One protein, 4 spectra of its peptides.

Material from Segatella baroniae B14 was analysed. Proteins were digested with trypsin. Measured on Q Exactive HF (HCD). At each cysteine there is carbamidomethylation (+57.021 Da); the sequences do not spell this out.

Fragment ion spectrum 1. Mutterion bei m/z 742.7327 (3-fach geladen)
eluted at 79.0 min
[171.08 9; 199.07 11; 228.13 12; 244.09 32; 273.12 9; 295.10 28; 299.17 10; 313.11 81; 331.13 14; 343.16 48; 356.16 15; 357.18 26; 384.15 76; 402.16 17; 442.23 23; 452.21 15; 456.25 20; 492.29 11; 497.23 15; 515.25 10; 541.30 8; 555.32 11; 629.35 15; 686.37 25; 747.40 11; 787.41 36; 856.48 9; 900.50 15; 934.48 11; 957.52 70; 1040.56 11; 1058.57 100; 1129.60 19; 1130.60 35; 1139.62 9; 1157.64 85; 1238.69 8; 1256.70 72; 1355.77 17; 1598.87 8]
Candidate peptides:
#1 ESNALINEVVVTGLTGHTLMK | 99%
Peaks accounted for:
[171.08 9 (unassigned); 199.07 11 (b2-H2O); 228.13 12 (int. IN); 244.09 32 (int. NE); 273.12 9 (int. SNA); 295.10 28 (unassigned); 299.17 10 (int. NAL); 313.11 81 (b3-H2O); 331.13 14 (b3); 343.16 48 (int. NEV); 356.16 15 (unassigned); 357.18 26 (int. INE); 384.15 76 (b4-H2O); 402.16 17 (b4); 442.23 23 (int. NEVV); 452.21 15 (unassigned); 456.25 20 (int. INEV); 492.29 11 (y4); 497.23 15 (b5-H2O); 515.25 10 (b5); 541.30 8 (unassigned); 555.32 11 (unassigned); 629.35 15 (y5); 686.37 25 (y6); 747.40 11 (unassigned); 787.41 36 (y7); 856.48 9 (y16^2); 900.50 15 (y8); 934.48 11 (unassigned); 957.52 70 (y9); 1040.56 11 (unassigned); 1058.57 100 (y10); 1129.60 19 (unassigned); 1130.60 35 (unassigned); 1139.62 9 (y11-H2O); 1157.64 85 (y11); 1238.69 8 (y12-H2O); 1256.70 72 (y12); 1355.77 17 (y13); 1598.87 8 (y15)]

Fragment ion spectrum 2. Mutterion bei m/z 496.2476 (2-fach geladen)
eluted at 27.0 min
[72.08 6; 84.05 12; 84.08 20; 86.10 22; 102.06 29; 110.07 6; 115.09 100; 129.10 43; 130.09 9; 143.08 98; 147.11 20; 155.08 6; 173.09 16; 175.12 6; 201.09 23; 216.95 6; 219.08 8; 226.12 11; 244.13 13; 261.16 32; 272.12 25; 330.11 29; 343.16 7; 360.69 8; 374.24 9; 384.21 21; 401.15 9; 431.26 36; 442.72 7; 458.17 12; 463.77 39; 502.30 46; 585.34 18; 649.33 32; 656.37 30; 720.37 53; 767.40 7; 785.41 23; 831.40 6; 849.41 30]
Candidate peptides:
#1 AAEAM[Oxidation]AGLNK | 99%
Peaks accounted for:
[72.08 6 (unassigned); 84.05 12 (Imm-E-H2O); 84.08 20 (Imm-K-NH3); 86.10 22 (Imm-L/I); 102.06 29 (Imm-E); 110.07 6 (unassigned); 115.09 100 (a2); 129.10 43 (y1-H2O); 130.09 9 (y1-NH3); 143.08 98 (b2); 147.11 20 (y1); 155.08 6 (unassigned); 173.09 16 (int. AE-CO); 175.12 6 (unassigned); 201.09 23 (int. AE); 216.95 6 (unassigned); 219.08 8 (int. AM[Oxidation]); 226.12 11 (unassigned); 244.13 13 (a3); 261.16 32 (y2); 272.12 25 (b3); 330.11 29 (unassigned); 343.16 7 (b4); 360.69 8 (y7^2); 374.24 9 (y3); 384.21 21 (unassigned); 401.15 9 (unassigned); 431.26 36 (y4); 442.72 7 (unassigned); 458.17 12 (unassigned); 463.77 39 (unassigned); 502.30 46 (y5); 585.34 18 (y6-CH4SO); 649.33 32 (y6); 656.37 30 (y7-CH4SO); 720.37 53 (y7); 767.40 7 (unassigned); 785.41 23 (y8-CH4SO); 831.40 6 (y8-H2O); 849.41 30 (y8)]

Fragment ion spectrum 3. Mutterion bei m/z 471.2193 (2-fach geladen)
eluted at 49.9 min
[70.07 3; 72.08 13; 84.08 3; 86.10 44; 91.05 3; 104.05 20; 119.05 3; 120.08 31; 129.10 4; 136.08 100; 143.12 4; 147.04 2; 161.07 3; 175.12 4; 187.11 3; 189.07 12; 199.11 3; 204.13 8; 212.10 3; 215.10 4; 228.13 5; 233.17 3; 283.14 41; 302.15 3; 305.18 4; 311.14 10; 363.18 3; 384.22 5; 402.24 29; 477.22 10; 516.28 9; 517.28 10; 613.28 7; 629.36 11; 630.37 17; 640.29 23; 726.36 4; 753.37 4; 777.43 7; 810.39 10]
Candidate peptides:
#1 MGIYNMGR | 99%
Peaks accounted for:
[70.07 3 (unassigned); 72.08 13 (unassigned); 84.08 3 (unassigned); 86.10 44 (Imm-L/I); 91.05 3 (unassigned); 104.05 20 (Imm-M); 119.05 3 (unassigned); 120.08 31 (unassigned); 129.10 4 (unassigned); 136.08 100 (Imm-Y); 143.12 4 (unassigned); 147.04 2 (unassigned); 161.07 3 (a2); 175.12 4 (y1); 187.11 3 (unassigned); 189.07 12 (b2); 199.11 3 (unassigned); 204.13 8 (unassigned); 212.10 3 (unassigned); 215.10 4 (unassigned); 228.13 5 (unassigned); 233.17 3 (unassigned); 283.14 41 (unassigned); 302.15 3 (b3); 305.18 4 (unassigned); 311.14 10 (unassigned); 363.18 3 (y3); 384.22 5 (unassigned); 402.24 29 (unassigned); 477.22 10 (y4); 516.28 9 (unassigned); 517.28 10 (unassigned); 613.28 7 (unassigned); 629.36 11 (unassigned); 630.37 17 (unassigned); 640.29 23 (y5); 726.36 4 (unassigned); 753.37 4 (y6); 777.43 7 (unassigned); 810.39 10 (y7)]
Likely co-fragmented peptide: YFINPTGK (2+), giving y2 (204.13) | y3 (305.18) | b2 (311.14) | y4 (402.24) | y5 (516.28) | y6 (629.36)

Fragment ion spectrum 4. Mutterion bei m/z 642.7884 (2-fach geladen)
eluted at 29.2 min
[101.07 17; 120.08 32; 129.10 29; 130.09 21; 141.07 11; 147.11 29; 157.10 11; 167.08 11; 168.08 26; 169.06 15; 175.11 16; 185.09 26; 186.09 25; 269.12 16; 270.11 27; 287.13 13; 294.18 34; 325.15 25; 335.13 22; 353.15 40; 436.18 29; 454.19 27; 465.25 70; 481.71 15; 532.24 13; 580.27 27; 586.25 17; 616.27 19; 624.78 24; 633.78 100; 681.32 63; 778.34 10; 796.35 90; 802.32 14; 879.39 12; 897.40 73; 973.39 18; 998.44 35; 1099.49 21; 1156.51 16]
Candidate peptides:
#1 QGTTTDTDGNFK | 99%
Peaks accounted for:
[101.07 17 (a1); 120.08 32 (Imm-F); 129.10 29 (y1-H2O); 130.09 21 (y1-NH3); 141.07 11 (unassigned); 147.11 29 (y1); 157.10 11 (unassigned); 167.08 11 (unassigned); 168.08 26 (b2-H2O); 169.06 15 (b2-NH3); 175.11 16 (unassigned); 185.09 26 (unassigned); 186.09 25 (b2); 269.12 16 (b3-H2O); 270.11 27 (b3-NH3); 287.13 13 (b3); 294.18 34 (y2); 325.15 25 (unassigned); 335.13 22 (unassigned); 353.15 40 (unassigned); 436.18 29 (unassigned); 454.19 27 (unassigned); 465.25 70 (y4); 481.71 15 (unassigned); 532.24 13 (unassigned); 580.27 27 (y5); 586.25 17 (b6-H2O); 616.27 19 (unassigned); 624.78 24 (unassigned); 633.78 100 (precursor-H2O^2); 681.32 63 (y6); 778.34 10 (y7-H2O); 796.35 90 (y7); 802.32 14 (b8-H2O); 879.39 12 (y8-H2O); 897.40 73 (y8); 973.39 18 (b10-H2O); 998.44 35 (y9); 1099.49 21 (y10); 1156.51 16 (y11)]

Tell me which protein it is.
TonB-dependent receptor (PBR_1563, D8DTX7).

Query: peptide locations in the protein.
QGTTTDTDGNFK (53-64), ESNALINEVVVTGLTGHTLMK (103-123), AAEAMAGLNK (299-308), MGIYNMGR (737-744).

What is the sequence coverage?
Covered: 51 of 756 residues = 7%.